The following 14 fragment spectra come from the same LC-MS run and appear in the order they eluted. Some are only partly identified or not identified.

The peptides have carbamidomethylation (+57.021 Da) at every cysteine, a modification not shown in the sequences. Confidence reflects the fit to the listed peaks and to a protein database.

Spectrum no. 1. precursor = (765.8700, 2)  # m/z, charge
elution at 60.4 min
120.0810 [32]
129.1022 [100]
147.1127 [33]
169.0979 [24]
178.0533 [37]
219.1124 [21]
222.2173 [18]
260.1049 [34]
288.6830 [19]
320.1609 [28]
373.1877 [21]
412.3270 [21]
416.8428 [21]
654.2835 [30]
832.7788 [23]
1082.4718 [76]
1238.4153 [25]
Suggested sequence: FATKEDAIAFCEK isolated at M+1
Conf.: 0.90
Competing matches: n/a
PTMs: only the fixed ones
Calculated monoisotopic mass: 1528.7232 Da
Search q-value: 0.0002
Residues the ladder does not order: F1-A2, E5-I8, A9-E12
Marked peaks: 147.1127 = y1; 654.2835 = y5; 1082.4718 = y9; 219.1124 = b2; 320.1609 = b3; 129.1022 = y1-H2O; 120.0810 = imm. F

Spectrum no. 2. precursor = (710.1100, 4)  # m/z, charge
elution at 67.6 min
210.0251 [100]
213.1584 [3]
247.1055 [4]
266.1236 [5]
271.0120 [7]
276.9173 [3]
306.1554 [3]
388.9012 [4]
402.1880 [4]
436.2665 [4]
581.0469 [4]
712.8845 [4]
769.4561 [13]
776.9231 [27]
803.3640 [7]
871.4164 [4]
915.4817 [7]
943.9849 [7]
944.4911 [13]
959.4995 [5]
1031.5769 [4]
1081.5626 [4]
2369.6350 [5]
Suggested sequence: APHQPSGQFGGGYGAQEAQAKGEVIVPR isolated at M+1
Conf.: 0.90
Competing matches: n/a
PTMs: none
Calculated monoisotopic mass: 2835.4052 Da
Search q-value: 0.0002
Residues the ladder does not order: A1-H3, Q4-G7, G11-Y13, G14-A15, Q16-K21, G22-R28
Marked peaks: 769.4561 = y7; 712.8845 = y13^2; 776.9231 = y15^2; 915.4817 = y18^2; 943.9849 = y19^2; 1081.5626 = y21^2; 306.1554 = b3; 803.3640 = b8; 402.1880 = b8^2; 944.4911 = y19^2+i

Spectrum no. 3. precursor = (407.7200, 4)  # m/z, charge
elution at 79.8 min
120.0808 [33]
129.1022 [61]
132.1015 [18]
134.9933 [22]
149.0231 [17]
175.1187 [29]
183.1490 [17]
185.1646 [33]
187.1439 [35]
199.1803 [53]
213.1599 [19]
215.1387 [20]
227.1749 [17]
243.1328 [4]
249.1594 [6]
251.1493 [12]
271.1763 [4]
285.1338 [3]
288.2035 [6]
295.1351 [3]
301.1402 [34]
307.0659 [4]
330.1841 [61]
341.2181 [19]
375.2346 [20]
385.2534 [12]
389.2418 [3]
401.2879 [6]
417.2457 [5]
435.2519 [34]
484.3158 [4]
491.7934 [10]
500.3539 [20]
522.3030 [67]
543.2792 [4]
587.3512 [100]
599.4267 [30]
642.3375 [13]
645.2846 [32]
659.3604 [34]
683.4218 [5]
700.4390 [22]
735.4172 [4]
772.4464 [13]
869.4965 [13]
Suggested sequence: GSAKDADLPLHFSIR isolated at M+1
Conf.: 0.99
Competing matches: n/a
PTMs: none
Calculated monoisotopic mass: 1625.8526 Da
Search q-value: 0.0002
Residues the ladder does not order: G1-K4, D5-D7
Marked peaks: 175.1187 = y1; 288.2035 = y2; 375.2346 = y3; 522.3030 = y4; 659.3604 = y5; 330.1841 = y5^2; 772.4464 = y6; 869.4965 = y7; 435.2519 = y7^2; 491.7934 = y8^2; 642.3375 = y11^2; 645.2846 = b7; 271.1763 = y2-NH3; 120.0808 = imm. F

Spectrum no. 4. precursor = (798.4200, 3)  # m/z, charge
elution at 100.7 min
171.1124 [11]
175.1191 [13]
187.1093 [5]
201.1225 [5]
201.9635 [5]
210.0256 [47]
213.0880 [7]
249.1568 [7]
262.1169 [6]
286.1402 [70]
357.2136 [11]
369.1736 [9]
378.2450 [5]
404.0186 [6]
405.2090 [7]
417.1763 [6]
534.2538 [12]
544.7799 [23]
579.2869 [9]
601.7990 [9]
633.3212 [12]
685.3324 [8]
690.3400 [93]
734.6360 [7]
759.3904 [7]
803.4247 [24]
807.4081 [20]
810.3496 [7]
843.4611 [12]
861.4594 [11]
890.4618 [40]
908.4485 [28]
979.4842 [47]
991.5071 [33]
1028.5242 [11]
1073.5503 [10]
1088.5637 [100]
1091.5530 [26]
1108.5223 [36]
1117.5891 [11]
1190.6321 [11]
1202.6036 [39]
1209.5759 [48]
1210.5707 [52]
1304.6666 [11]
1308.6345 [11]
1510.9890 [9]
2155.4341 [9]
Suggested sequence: IYKEIVDETVNPTSIGVETER isolated at M+1
Conf.: 0.99
Competing matches: n/a
PTMs: none
Calculated monoisotopic mass: 2391.2169 Da
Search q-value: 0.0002
Residues the ladder does not order: I1-D7, E8-T9, T19-E20
Marked peaks: 175.1191 = y1; 405.2090 = y3; 534.2538 = y4; 633.3212 = y5; 690.3400 = y6; 803.4247 = y7; 890.4618 = y8; 991.5071 = y9; 1088.5637 = y10; 544.7799 = y10^2; 1202.6036 = y11; 601.7990 = y11^2; 861.4594 = b7; 1091.5530 = b9; 1190.6321 = b10; 1304.6666 = b11; 843.4611 = b7-H2O; 1073.5503 = b9-H2O; 249.1568 = a2; 171.1124 = internal-IG; 201.1225 = internal-TV; 286.1402 = internal-PTS; 357.2136 = internal-SIGV

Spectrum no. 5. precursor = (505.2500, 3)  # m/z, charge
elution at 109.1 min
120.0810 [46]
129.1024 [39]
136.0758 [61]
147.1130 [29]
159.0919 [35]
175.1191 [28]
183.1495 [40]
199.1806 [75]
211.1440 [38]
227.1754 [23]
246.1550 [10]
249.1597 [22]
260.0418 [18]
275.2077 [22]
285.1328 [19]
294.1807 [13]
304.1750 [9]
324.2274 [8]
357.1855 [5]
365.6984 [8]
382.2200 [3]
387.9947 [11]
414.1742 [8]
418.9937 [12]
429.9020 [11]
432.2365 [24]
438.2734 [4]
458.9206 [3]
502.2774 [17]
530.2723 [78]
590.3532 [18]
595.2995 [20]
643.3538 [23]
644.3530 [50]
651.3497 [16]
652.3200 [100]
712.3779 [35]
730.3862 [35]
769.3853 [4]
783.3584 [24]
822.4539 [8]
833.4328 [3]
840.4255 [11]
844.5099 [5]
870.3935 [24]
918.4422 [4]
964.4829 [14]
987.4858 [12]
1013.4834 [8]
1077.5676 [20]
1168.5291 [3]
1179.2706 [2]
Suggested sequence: RFPEISMGYWAR isolated at M+1
Conf.: 0.99
Competing matches: n/a
PTMs: none
Calculated monoisotopic mass: 1511.7344 Da
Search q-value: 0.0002
Residues the ladder does not order: R1-F2, P3-E4
Marked peaks: 175.1191 = y1; 246.1550 = y2; 432.2365 = y3; 595.2995 = y4; 652.3200 = y5; 783.3584 = y6; 870.3935 = y7; 304.1750 = b2; 530.2723 = b4; 643.3538 = b5; 730.3862 = b6; 365.6984 = b6^2; 918.4422 = b8; 712.3779 = b6-H2O; 357.1855 = b6-NH3^2; 502.2774 = a4; 120.0810 = imm. F; 136.0758 = imm. Y; 159.0919 = imm. W; 644.3530 = b5+i

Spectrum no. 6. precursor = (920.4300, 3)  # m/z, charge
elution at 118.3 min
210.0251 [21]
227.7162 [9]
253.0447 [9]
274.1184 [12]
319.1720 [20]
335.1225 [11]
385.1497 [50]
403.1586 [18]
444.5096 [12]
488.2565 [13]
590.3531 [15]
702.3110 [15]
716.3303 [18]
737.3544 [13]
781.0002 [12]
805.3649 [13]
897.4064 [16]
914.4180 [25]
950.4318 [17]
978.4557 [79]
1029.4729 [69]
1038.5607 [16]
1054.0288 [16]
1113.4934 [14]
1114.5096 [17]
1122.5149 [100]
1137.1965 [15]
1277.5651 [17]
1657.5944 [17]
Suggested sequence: WSEIWTGAAFFGKDQHYVNSDGSR isolated at M+1
Conf.: 0.90
Competing matches: n/a
PTMs: none
Calculated monoisotopic mass: 2757.2572 Da
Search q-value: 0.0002
Residues the ladder does not order: W1-S2, I4-W5, G7-A8, A9-F10, F11-K13, D14-H16, Y17-D21, G22-R24
Marked peaks: 319.1720 = y3; 897.4064 = y8; 1277.5651 = y11; 805.3649 = y14^2; 914.4180 = y16^2; 978.4557 = y18^2; 274.1184 = b2; 403.1586 = b3; 702.3110 = b5; 716.3303 = y7-H2O; 1113.4934 = y20-NH3^2; 385.1497 = b3-H2O

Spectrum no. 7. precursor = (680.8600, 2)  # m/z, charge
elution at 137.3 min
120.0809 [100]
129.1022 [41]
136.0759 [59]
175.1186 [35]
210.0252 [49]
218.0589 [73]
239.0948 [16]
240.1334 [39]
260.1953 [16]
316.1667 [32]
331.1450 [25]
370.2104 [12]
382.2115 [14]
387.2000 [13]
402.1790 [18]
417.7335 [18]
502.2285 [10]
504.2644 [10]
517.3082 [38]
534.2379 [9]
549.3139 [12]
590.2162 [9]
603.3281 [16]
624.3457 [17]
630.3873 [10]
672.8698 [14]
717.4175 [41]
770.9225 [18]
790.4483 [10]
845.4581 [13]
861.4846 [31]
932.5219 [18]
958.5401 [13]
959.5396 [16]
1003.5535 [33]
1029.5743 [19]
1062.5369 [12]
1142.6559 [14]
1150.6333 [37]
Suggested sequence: GCIAIELVEDIK isolated at M+1
Conf.: 0.99
Competing matches: n/a
PTMs: only the fixed ones
Calculated monoisotopic mass: 1358.7116 Da
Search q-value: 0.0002
Residues the ladder does not order: G1-C2, E6-L7, E9-D10, I11-K12
Marked peaks: 260.1953 = y2; 504.2644 = y4; 603.3281 = y5; 845.4581 = y7; 958.5401 = y8; 1029.5743 = y9; 1142.6559 = y10; 218.0589 = b2; 331.1450 = b3; 402.1790 = b4; 129.1022 = y1-H2O; 959.5396 = y8+i

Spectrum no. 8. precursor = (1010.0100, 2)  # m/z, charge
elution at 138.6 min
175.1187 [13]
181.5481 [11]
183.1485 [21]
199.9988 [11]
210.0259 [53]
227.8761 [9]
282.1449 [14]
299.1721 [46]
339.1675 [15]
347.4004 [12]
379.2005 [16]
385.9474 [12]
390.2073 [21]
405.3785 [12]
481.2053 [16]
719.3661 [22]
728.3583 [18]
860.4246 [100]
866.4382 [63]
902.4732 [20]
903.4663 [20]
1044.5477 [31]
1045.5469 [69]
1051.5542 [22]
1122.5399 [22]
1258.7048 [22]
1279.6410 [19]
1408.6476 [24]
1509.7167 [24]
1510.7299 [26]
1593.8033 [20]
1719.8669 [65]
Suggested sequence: QGLPLTENDAIFTLDNTR isolated at M+1
Conf.: 0.90
Competing matches: n/a
PTMs: none
Calculated monoisotopic mass: 2017.0116 Da
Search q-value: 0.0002
Residues the ladder does not order: Q1-L3, P4-L5, N8-I11, T13-D15, N16-T17
Marked peaks: 175.1187 = y1; 390.2073 = y3; 719.3661 = y6; 866.4382 = y7; 1279.6410 = y11; 1408.6476 = y12; 1509.7167 = y13; 1719.8669 = y15; 860.4246 = y15^2; 299.1721 = b3; 282.1449 = b3-NH3; 379.2005 = b4-NH3; 1510.7299 = y13+i

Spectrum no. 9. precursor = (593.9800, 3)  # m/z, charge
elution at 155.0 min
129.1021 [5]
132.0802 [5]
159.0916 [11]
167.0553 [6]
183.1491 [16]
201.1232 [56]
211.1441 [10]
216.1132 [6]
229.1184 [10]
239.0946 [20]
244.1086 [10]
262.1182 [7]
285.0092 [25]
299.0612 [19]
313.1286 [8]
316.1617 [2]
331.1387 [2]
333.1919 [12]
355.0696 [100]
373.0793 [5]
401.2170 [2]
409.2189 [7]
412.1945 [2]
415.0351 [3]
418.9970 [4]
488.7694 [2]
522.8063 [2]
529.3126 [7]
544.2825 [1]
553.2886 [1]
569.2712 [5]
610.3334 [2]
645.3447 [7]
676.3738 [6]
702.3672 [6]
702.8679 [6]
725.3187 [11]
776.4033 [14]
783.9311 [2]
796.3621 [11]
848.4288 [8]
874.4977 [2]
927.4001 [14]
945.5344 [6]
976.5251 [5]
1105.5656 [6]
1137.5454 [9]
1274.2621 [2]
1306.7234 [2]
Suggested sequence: DLFNAIEKGDFPVWK isolated at M+1
Conf.: 0.85
Competing matches: DLFN(+0.98)AIEKGDFPVWK, 0.15
Either deamidation, or the instrument picked a heavier isotope.
PTMs: none
Calculated monoisotopic mass: 1777.9039 Da
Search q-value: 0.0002
Residues the ladder does not order: D1-L2, A5-I6, G9-D10, P12-V13, W14-K15
Marked peaks, taking the likeliest candidate: 333.1919 = y2; 529.3126 = y4; 676.3738 = y5; 848.4288 = y7; 976.5251 = y8; 488.7694 = y8^2; 1105.5656 = y9; 553.2886 = y9^2; 645.3447 = y11^2; 702.3672 = y12^2; 229.1184 = b2; 129.1021 = y1-H2O; 316.1617 = y2-NH3; 544.2825 = y9-H2O^2; 201.1232 = a2; 159.0916 = imm. W; 702.8679 = y12^2+i

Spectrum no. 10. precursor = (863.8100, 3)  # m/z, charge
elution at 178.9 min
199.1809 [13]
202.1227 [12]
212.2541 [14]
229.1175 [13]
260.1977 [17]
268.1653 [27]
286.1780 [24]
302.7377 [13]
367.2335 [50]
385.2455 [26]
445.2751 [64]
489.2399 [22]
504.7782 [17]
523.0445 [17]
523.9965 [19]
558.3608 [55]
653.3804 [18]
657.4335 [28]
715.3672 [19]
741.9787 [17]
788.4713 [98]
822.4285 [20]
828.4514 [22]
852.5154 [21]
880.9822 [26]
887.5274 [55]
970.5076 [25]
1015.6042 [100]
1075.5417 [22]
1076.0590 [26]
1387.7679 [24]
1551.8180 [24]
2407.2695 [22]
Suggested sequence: AITVIDSQPLYDGSIQVMVLGQLK isolated at M+1
Conf.: 0.90
Competing matches: n/a
PTMs: none
Calculated monoisotopic mass: 2587.3931 Da
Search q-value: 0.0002
Residues the ladder does not order: A1-T3, I5-Q8, P9-Y11, D12-I15, G21-Q22, L23-K24
Marked peaks: 260.1977 = y2; 445.2751 = y4; 558.3608 = y5; 657.4335 = y6; 788.4713 = y7; 887.5274 = y8; 1015.6042 = y9; 1387.7679 = y13; 880.9822 = y16^2; 286.1780 = b3; 385.2455 = b4; 828.4514 = b8; 268.1653 = b3-H2O; 367.2335 = b4-H2O; 229.1175 = internal-ID

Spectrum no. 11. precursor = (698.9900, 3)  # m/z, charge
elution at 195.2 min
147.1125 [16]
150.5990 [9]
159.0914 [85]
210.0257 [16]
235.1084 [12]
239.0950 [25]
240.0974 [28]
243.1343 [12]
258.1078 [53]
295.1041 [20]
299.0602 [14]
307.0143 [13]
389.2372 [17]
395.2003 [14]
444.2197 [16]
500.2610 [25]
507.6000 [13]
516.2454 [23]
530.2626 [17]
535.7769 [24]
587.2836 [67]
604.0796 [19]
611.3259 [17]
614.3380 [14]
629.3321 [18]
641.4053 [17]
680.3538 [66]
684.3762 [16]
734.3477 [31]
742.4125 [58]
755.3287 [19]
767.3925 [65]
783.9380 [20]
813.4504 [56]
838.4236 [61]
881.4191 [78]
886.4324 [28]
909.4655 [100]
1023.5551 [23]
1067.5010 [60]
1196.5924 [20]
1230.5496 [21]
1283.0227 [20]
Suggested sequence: QMAEASFVYWFFGYGYK isolated at M+1
Conf.: 0.90
Competing matches: n/a
PTMs: none
Calculated monoisotopic mass: 2092.9393 Da
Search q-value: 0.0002
Residues the ladder does not order: Q1-V8, Y14-Y16
Marked peaks: 147.1125 = y1; 530.2626 = y4; 587.2836 = y5; 734.3477 = y6; 881.4191 = y7; 1067.5010 = y8; 1230.5496 = y9; 159.0914 = imm. W

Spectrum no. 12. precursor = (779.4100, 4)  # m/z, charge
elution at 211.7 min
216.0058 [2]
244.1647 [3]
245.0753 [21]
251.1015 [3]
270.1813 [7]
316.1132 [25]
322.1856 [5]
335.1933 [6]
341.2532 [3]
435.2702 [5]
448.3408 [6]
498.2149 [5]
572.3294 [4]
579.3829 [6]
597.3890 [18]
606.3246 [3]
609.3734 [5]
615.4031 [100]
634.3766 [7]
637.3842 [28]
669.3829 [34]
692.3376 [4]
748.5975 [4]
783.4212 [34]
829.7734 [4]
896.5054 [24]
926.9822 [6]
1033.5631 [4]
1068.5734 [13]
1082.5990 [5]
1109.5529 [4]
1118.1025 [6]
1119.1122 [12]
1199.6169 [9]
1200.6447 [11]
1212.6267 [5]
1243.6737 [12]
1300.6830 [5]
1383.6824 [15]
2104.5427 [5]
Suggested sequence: TVDEALSYVALVKDILGDEWLNPHLFR isolated at M+1
Conf.: 0.90
Competing matches: n/a
PTMs: none
Calculated monoisotopic mass: 3112.6233 Da
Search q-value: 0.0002
Residues the ladder does not order: T1-Y8, A10-V12, K13-L16, G17-D18, F26-R27
Marked peaks: 322.1856 = y2; 435.2702 = y3; 572.3294 = y4; 669.3829 = y5; 335.1933 = y5^2; 783.4212 = y6; 896.5054 = y7; 1082.5990 = y8; 606.3246 = y9^2; 1383.6824 = y11; 692.3376 = y11^2; 926.9822 = y15^2; 1068.5734 = y18^2; 1118.1025 = y19^2; 1109.5529 = b20^2; 498.2149 = b5-H2O; 1243.6737 = b12-H2O; 316.1132 = internal-DEA; 341.2532 = internal-LVK

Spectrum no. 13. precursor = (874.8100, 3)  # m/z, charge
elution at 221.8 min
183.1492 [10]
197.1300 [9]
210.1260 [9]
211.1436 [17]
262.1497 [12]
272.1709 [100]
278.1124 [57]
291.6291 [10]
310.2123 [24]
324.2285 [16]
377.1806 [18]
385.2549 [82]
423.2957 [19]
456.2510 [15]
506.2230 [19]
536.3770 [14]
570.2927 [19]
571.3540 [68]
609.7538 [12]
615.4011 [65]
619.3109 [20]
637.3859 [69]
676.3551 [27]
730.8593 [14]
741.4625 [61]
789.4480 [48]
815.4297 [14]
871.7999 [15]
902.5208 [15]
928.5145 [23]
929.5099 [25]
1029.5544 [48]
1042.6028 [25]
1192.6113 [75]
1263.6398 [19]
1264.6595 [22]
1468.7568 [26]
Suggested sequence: YNVEIPVLLLGFAYCQGISVLPR isolated at M+1
Conf.: 0.99
Competing matches: n/a
PTMs: only the fixed ones
Calculated monoisotopic mass: 2620.4087 Da
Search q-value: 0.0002
Residues the ladder does not order: Y1-N2, P6-V7, L9-F12, C15-Q16, G17-I18, S19-V20, P22-R23
Marked peaks: 272.1709 = y2; 385.2549 = y3; 571.3540 = y5; 741.4625 = y7; 1029.5544 = y9; 1192.6113 = y10; 1263.6398 = y11; 278.1124 = b2; 377.1806 = b3; 506.2230 = b4; 619.3109 = b5; 815.4297 = b7; 928.5145 = b8; 183.1492 = internal-IP-CO; 197.1300 = internal-PV; 211.1436 = internal-IP; 310.2123 = internal-IPV; 423.2957 = internal-IPVL; 536.3770 = internal-PVLLL; 929.5099 = b8+i

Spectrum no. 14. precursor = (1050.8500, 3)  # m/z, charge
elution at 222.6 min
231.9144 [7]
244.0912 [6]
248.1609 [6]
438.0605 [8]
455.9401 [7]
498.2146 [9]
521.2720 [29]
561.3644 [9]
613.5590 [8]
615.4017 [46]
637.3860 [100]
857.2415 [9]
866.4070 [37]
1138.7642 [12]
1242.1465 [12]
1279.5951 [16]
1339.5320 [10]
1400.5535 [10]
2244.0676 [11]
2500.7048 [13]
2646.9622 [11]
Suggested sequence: EGDTITLTCPIKLAEDIADQVMDVSWTK isolated at M+1
Conf.: 0.60
Competing matches: n/a
Marked peaks: 248.1609 = y2; 521.2720 = y4; 866.4070 = y7; 1279.5951 = y11; 498.2146 = b5-H2O

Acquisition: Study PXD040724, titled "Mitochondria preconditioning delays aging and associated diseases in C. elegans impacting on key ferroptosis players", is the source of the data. The sample was taken from Caenorhabditis elegans. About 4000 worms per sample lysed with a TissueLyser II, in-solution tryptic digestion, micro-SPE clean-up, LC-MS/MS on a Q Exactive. Recorded for this sample: material: whole worms; extract: tryptic digest of worm lysate. Cleavage enzyme: trypsin. Tandem mass spectra were obtained on Q Exactive.